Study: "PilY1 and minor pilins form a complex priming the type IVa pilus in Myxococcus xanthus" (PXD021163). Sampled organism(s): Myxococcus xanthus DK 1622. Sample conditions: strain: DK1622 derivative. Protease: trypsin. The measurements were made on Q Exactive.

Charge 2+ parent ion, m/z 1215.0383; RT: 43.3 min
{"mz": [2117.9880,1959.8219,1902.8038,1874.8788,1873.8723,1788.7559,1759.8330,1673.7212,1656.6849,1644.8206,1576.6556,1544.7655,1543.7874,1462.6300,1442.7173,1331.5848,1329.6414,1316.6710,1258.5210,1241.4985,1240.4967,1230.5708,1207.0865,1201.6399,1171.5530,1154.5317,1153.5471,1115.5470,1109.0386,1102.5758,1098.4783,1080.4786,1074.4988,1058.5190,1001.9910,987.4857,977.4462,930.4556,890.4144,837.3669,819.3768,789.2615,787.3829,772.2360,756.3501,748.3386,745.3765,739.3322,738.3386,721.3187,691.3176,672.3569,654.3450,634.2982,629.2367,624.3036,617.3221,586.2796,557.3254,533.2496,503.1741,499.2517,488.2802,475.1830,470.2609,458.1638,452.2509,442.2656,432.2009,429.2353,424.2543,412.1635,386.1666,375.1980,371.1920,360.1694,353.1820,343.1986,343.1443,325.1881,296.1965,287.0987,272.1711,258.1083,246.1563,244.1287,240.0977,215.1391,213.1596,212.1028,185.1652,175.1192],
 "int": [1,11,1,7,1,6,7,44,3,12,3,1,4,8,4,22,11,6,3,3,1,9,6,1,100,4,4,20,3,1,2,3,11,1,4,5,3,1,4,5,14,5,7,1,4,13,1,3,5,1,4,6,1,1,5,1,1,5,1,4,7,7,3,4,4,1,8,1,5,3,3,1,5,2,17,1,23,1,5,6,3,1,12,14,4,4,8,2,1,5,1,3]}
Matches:
1. EQLVGNDPNMC[+57.0215]PPSAAGGTTC[+57.0215]PR [very strong]
Modifications: carbamidomethylation on C11 and carbamidomethylation on C21; Chemical formula: C97H157N31O36S3; Calculated monoisotopic mass: 2428.0570 Da; Bond coverage: 21 of 22; Protein: Uncharacterized protein (MXAN_4685, Q1D3C2); Protein positions: 373-395; Protein's organism: Myxococcus xanthus; Order not shown by the fragments: E1-Q2
Peak labels:
y12+ 1171.5530
y16+ 1673.7212
b3-H2O+ 353.1820
y13+ 1331.5848
b3+ 371.1920
b2+ 258.1083
y8+ 819.3768
y7+ 748.3386
y2+ 272.1711
y11+ 1074.4988
y19+ 1959.8219
b2-H2O+ 240.0977
b4-H2O+ 452.2509
y14+ 1462.6300
int PNMC[+57.0215] 503.1741
y17+ 1788.7559
int VGND 386.1666
b7-H2O+ 738.3386
int PN 212.1028
int PNM 343.1443
y16++ 837.3669
y3+ 432.2009
y12++ 586.2796
y9+ 890.4144
y4+ 533.2496
y6+ 691.3176
b7+ 756.3501
y12-H2O+ 1153.5471
b4+ 470.2609
y12-NH3+ 1154.5317
b11+ 1258.5210
y10+ 977.4462
y16-NH3+ 1656.6849
y1+ 175.1192
b11-NH3+ 1241.4985
y15+ 1576.6556
b7-NH3+ 739.3322
b10-H2O+ 1080.4786
b10+ 1098.4783
int LV 213.1596
y5+ 634.2982
y18+ 1902.8038
int LV-CO 185.1652
b11-H2O+ 1240.4967
a4+ 442.2656
int GND 287.0987
a3+ 343.1986
b6-NH3+ 624.3036